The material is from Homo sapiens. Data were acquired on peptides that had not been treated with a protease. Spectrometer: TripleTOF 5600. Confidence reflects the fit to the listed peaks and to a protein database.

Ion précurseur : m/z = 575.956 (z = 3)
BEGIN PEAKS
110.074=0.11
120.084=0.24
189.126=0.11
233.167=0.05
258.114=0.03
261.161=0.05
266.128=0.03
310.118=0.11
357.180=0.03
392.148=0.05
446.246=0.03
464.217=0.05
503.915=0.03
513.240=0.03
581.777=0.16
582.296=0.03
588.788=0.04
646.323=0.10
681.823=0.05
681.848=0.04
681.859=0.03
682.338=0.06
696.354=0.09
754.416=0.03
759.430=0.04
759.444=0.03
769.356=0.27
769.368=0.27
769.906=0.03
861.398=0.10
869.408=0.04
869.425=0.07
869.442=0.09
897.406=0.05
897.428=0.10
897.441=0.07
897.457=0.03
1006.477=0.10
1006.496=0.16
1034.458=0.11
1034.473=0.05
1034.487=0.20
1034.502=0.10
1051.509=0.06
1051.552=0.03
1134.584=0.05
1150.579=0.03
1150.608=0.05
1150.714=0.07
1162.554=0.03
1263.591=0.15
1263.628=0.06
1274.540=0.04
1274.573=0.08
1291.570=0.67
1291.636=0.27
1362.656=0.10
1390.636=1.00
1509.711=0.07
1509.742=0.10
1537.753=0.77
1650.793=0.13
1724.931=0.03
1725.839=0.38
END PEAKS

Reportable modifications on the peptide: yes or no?
Nope.

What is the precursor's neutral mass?
The m/z less the proton mass (1.00728), all multiplied by 3, is 1724.846 Da.

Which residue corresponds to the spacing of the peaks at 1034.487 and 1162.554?
Here the gap is 128.067, a match for glutamine (Q) with its residue mass of 128.059.

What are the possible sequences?
* DGHLNRGFHQEVFLG [confident, 99%]

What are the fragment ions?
[(189.13, "y2"), (310.12, "b3"), (897.43, "b8"), (1034.49, "b9"), (1162.55, "b10"), (581.78, "b10++"), (1291.57, "b11"), (1390.64, "b12"), (1537.75, "b13"), (769.37, "b13++"), (1650.79, "b14"), (1274.57, "b11-NH3"), (1006.50, "a9"), (1263.59, "a11"), (1362.66, "a12"), (1725.84, "precursor"), (261.16, "internal FL"), (110.07, "imm. H")]

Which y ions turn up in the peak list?
y2.

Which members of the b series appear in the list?
b3, b8, b9, b10, b11, b12, b13 and b14.

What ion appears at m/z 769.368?
Identity of m/z 769.368: b13++ - the first 13 residues (DGHLNRGFHQEVF), charge 2+.

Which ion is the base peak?
At m/z 1390.636: b12, corresponding to the first 12 residues (DGHLNRGFHQEV), charge 1+.